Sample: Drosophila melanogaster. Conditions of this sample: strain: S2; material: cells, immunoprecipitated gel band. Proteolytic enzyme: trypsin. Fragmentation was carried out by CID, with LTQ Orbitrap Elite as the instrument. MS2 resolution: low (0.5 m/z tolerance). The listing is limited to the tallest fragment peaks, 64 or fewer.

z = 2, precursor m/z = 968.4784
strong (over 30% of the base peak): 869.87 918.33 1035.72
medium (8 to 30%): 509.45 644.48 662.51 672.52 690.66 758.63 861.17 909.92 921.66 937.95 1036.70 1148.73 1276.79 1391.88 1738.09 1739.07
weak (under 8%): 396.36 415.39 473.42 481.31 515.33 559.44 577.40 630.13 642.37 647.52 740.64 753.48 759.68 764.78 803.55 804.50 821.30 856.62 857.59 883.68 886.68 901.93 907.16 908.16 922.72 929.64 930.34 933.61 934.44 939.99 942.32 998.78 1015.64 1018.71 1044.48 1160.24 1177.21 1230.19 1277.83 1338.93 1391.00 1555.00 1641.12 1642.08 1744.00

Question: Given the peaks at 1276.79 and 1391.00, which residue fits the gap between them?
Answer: A residue mass of 114.04, that of asparagine (N), matches the observed gap of 114.21.

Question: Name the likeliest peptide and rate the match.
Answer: TPPSYNQLNYNENLLR [0.99]

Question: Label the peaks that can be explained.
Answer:
644.48,y5
758.63,y6
921.66,y7
1035.72,y8
1148.73,y9
1276.79,y10
1391.00,y11
821.30,y13²⁺
1738.09,y14
869.87,y14²⁺
918.33,y15²⁺
1015.64,b9
740.64,y6-H2O
1018.71,y8-NH3
509.45,y8-H2O²⁺
642.37,b6-H2O
883.68,b8-H2O
1744.00,b15-H2O
759.68,y6 isotope
922.72,y7 isotope
1036.70,y8 isotope
1277.83,y10 isotope
1739.07,y14 isotope

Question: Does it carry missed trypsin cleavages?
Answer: No site was missed.

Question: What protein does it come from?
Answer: Period circadian protein (per, P07663), residues 610 to 625.

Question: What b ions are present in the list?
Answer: b9.

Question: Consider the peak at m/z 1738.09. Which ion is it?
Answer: m/z: 1738.09 | Ion: y14 | Description: the last 14 residues (PSYNQLNYNENLLR), charge 1+